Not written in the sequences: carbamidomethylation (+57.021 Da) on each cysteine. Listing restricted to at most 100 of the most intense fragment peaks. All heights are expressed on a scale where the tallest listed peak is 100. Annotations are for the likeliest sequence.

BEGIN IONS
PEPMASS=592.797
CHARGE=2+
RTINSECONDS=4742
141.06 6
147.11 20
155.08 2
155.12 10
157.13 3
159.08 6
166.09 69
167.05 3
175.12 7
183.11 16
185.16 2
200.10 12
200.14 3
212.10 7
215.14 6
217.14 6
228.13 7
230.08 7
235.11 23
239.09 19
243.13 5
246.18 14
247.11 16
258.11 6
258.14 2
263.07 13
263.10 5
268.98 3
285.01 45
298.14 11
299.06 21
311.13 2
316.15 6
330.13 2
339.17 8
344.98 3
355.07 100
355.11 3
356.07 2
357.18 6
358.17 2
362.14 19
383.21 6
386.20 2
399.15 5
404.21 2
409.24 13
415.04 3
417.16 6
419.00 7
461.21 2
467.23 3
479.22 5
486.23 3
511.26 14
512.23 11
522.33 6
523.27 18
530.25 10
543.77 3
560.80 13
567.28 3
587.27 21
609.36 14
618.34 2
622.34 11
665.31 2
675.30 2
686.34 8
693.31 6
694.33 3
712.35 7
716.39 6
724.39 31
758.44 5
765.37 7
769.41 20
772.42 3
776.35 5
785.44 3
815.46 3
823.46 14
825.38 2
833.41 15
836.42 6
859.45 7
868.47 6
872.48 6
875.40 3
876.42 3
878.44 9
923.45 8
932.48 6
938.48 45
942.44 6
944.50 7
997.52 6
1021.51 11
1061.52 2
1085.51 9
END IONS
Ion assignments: 147.11 y(1), 246.18 y(2), 409.24 y(3), 522.33 y(4), 609.36 y(5), 724.39 y(6), 823.46 y(7), 938.48 y(8), 1085.51 y(9), 247.11 b(2), 362.14 b(3), 461.21 b(4), 776.35 b(7), 1021.51 y(9)-CH4SO, 183.11 b(2)-CH4SO, 298.14 b(3)-CH4SO, 712.35 b(7)-CH4SO, 560.80 p-CH4SO 2+, 316.15 internal DSL, 330.13 internal DVD, 417.16 internal DVDS, 479.22 internal DSLY
ID: VM(+15.99)DVDSLYVK (99%)
PTMs: oxidation on M2
Molecular formula: C52H85N11O18S
Bond coverage: 9 of 9
Protein: Large ribosomal subunit protein uL22 (rplV, Q6MJ19)
Residues: 63-72
Measured neutral mass: 1183.579 Da
Apparently also in the isolation window: GTAQQVQEVFVGM(+15.99)AHR (3+, m/z 591.96): 159.08 b(2), 175.12 y(1), 358.17 b(4), 383.21 y(3), 486.23 b(5), 587.27 y(5), 686.34 y(6), 833.41 y(7), 932.48 y(8), 1061.52 y(9)

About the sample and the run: Sample details: organism: Bdellovibrio bacteriovorus; material: cells; extract: whole cell extract; method: Q Exactive, HCD, 120 min gradient. The protein sample was treated with trypsin for digestion. Fragmentation method: HCD.